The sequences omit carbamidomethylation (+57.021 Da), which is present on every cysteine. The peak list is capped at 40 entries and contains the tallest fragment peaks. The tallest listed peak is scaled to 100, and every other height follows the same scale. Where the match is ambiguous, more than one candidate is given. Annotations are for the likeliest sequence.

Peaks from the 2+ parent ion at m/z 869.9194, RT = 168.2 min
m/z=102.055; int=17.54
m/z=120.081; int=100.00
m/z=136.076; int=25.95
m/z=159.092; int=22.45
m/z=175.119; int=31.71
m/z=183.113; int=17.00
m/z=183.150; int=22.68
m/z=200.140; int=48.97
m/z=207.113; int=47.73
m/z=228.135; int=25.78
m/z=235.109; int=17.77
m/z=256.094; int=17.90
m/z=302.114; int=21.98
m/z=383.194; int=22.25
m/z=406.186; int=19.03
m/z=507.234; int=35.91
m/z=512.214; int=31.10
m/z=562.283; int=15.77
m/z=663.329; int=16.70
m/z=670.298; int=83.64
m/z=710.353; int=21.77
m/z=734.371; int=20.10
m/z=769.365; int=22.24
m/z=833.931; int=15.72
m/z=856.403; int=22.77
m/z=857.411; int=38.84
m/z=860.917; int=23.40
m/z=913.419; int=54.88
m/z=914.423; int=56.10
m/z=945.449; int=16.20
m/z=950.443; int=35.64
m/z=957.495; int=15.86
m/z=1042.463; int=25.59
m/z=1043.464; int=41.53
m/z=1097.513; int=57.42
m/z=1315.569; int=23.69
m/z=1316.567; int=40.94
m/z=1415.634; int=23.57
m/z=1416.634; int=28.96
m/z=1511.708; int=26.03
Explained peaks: y6 562.283, y7 +T 663.329, y8 +A 734.371, y10 +SE 950.443, y11 +F 1097.513, y14 +WDI 1511.708, b2 +QV 228.135, b4-NH3 512.214, a2 200.140, prec-H2O 2+ 860.917, imm. E 102.055, imm. F 120.081, imm. W 159.092
Suggested sequence: QVWDIFSEATGDVSGK - 90%
Mods: none
Chemical formula: C77H115N19O27
Monoisotopic mass: 1737.8210 Da
Precursor mass error: +1.9 ppm
Bonds covered: 6 of 15
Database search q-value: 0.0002
From protein: Cell growth-regulating nucleolar protein (LYAR, A0A8V0Y4W0)
Residues: 132-147
Organism: Gallus gallus
Neutral mass: 1737.824 Da
Cleavage: one end was not made by the enzyme

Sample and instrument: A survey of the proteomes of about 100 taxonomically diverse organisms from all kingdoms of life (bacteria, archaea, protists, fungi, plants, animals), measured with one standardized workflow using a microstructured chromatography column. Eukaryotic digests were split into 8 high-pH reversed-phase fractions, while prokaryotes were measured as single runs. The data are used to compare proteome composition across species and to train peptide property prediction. Conditions of this sample: organism: Gallus gallus; fraction: high-pH fraction 7. The proteins underwent trypsin digestion. Note that the data were acquired on Q Exactive with HCD fragmentation.